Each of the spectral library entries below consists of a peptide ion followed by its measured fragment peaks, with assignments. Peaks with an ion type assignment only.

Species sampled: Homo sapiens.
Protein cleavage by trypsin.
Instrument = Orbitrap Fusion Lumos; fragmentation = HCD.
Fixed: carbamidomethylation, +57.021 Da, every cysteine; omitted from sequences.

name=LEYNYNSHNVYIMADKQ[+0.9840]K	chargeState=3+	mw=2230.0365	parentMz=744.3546
102.055;219 E immonium|104.053;60 M immonium|110.072;119 H immonium|129.103;377 y1-H2O|
130.086;54 y1-NH3|136.076;843 Y immonium|147.113;58 y1|215.139;1000 a2|
225.098;44 int SH|243.134;668 b2|244.131;125 int DK|250.119;72 int YN-CO|
258.145;137 y2-H2O|276.155;81 y2|278.114;210 int YN|315.166;52 int ADK|
339.141;45 int NSH|404.250;151 y3|519.278;94 y4|590.316;114 y5|
721.355;183 y6|834.436;104 y7|997.507;119 y8|1096.566;42 y9|
1210.605;66 y10
//
Estimated probability: 0.99

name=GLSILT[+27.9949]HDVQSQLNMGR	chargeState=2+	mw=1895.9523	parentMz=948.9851
101.071;227 Q immonium|110.072;662 H immonium|143.118;313 a2|171.113;520 b2|
173.129;263 int LS-CO|175.120;458 y1|201.124;156 int LS|232.141;267 y2|
240.134;626 b3-H2O|253.092;151 int HD|258.145;1000 b3|343.235;230 a4|
353.219;632 b4-H2O|371.228;246 b4|477.223;245 y4|590.310;185 y5|
718.367;163 y6|805.396;433 y7|865.451;315 b8|933.461;627 y8|
1032.529;558 y9|1147.549;539 y10|1284.609;512 y11|1395.646;326 y12-H2O|
1413.672;314 y12|1526.730;365 y13
//
Estimated probability: 0.90